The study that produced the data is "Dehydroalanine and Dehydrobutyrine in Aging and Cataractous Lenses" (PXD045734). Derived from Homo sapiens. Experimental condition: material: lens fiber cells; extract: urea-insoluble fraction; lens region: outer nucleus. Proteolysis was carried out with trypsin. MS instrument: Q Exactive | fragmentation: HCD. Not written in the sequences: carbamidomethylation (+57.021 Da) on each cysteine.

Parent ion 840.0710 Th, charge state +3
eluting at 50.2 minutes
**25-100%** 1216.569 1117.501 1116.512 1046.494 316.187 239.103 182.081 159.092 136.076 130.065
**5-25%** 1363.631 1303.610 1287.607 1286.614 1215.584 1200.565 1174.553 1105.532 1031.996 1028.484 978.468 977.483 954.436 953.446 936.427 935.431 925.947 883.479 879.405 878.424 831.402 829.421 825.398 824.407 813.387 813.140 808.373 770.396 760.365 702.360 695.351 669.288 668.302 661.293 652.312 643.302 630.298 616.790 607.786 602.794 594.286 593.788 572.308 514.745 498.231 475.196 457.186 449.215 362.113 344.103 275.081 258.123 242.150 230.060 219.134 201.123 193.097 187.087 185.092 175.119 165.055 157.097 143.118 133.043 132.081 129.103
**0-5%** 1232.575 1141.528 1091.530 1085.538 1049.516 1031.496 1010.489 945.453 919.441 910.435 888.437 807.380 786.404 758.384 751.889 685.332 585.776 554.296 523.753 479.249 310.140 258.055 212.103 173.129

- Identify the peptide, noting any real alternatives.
  CNSIKVEGGTWAVYERPNFAGY
Assignment confidence: secure, 99%

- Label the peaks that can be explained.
    133.043 a1
  136.076 imm(Y)
  159.092 imm(W)
  173.129 internal SI-CO
  182.081 y1
  201.123 internal SI
  212.103 internal PN
  239.103 y2
  258.055 b2-NH3
  258.123 internal WA
  275.081 b2
  310.140 y3
  344.103 b3-H2O
  362.113 b3
  449.215 internal YER
  457.186 b4-H2O
  475.196 b4
  514.745 b10-H2O(2+)
  523.753 b10(2+)
  607.786 b11-H2O(2+)
  616.790 b11(2+)
  643.302 b12-H2O(2+)
  652.312 b12(2+)
  668.302 y6
  685.332 b6-NH3
  702.360 b6
  807.380 y7-NH3
  813.387 b7-H2O
  824.407 y7
  831.402 b7
  925.947 b16(2+)
  935.431 y8-H2O
  936.427 y8-NH3
  945.453 b9
  953.446 y8
  1028.484 b10-H2O
  1031.496 b18(2+)
  1031.996 b18(2+) 13C
  1046.494 b10
  1116.512 y9
  1215.584 y10
  1232.575 b11
  1286.614 y11
  1303.610 b12

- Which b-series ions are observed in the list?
  b2, b3, b4, b6, b7, b9, b10, b11, b12, b16 and b18.

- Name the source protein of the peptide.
  Gamma-crystallin S (CRYGS, P22914), residues 37 to 58.

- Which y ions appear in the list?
  y1, y2, y3, y6, y7, y8, y9, y10 and y11.